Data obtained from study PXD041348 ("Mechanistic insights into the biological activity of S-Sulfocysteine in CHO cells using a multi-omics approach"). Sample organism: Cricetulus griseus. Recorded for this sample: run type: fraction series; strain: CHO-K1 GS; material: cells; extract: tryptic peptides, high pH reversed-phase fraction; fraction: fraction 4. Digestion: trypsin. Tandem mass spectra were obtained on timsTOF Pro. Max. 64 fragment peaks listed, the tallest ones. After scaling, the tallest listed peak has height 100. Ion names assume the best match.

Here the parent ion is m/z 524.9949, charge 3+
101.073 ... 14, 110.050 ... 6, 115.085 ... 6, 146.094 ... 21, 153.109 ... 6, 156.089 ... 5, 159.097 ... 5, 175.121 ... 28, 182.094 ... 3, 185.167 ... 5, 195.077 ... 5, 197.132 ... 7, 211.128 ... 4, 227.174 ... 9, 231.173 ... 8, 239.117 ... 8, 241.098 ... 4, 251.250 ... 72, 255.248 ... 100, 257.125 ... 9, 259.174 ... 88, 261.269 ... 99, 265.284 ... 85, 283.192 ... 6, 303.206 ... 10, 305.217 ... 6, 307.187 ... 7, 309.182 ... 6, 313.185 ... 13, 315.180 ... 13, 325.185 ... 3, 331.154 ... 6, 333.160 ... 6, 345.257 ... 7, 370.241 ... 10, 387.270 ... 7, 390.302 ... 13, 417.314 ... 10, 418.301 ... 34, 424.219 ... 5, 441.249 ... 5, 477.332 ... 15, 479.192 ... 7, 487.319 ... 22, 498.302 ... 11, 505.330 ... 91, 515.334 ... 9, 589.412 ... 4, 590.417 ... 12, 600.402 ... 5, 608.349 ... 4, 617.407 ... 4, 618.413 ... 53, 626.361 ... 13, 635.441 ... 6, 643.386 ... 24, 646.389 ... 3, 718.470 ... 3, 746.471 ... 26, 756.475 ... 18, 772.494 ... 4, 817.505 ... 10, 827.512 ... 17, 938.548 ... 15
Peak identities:
505.33: b2
618.41: b3
418.30: b1
175.12: y1
746.47: b4
643.39: y5
487.32: b2-H2O
756.48: y6
827.51: y7
938.55: y8-NH3
477.33: a2
390.30: a1
626.36: y5-NH3
313.19: int(LQA)
590.42: a3
498.30: y4-NH3
370.24: y3-NH3
817.51: b5
515.33: y4
387.27: y3
600.40: b3-H2O
Proposed sequence: [+304.2071]-ISLQAIQQLVR
Confidence: 99%
Alternatives: nothing close
PTMs: a TMTpro tag on the N-terminus | Calculated monoisotopic mass: 1571.9684 Da | Intensity explained: 39% | Bonds covered: 9 of 10 | Protein match: Nuclear pore complex protein Nup155 (Nup155, A0A8C2N6I4) | Residues: 777-787 | Order not fixed by the main ion series: L9-V10